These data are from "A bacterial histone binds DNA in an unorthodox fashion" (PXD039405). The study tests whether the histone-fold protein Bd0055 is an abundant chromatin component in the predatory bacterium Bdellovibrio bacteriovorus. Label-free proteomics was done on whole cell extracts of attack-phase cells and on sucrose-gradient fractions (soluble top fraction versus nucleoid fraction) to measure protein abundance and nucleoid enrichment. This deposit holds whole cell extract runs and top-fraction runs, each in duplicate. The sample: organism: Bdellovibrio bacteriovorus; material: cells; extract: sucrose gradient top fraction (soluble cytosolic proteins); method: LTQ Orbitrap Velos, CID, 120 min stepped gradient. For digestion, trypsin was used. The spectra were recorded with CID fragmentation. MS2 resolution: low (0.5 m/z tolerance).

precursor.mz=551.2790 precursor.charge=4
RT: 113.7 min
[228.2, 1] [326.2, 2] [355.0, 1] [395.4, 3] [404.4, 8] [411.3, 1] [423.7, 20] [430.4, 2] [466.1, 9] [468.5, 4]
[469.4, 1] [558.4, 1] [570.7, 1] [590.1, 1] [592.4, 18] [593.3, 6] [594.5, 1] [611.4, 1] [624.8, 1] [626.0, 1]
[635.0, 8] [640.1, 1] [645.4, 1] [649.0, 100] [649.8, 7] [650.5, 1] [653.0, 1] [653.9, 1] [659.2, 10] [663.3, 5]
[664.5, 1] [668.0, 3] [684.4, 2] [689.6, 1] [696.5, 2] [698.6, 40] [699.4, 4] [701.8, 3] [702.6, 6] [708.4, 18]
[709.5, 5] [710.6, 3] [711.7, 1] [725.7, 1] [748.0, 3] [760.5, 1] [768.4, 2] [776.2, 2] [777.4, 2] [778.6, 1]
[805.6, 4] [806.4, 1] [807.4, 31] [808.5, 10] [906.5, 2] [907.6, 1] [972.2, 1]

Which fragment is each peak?
708.4 is y_6 | 807.4 is y_7 +V | 404.4 is y_7 2+ | 659.2 is y_17 3+ | 701.8 is y_18 3+ +Q | 592.4 is b_10 2+ | 698.6 is b_12 2+ +IV | 466.1 is b_12 3+ | 748.0 is b_13 2+ +V | 649.0 is y_11 2+ or b_11 2+ | 709.5 is y_6 iso1 | 808.5 is y_7 iso1

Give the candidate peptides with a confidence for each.
VQFEAGHHYNIVVDFDALK (almost certain)

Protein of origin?
DUF4382 domain-containing protein (B9G79_04690, A0A1Z3N622, Bdellovibrio bacteriovorus), residues 156 to 174.

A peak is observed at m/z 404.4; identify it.
The peak at m/z 404.4 is y_7 2+: the last 7 residues (VDFDALK), charge 2+.

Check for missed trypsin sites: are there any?
There are none.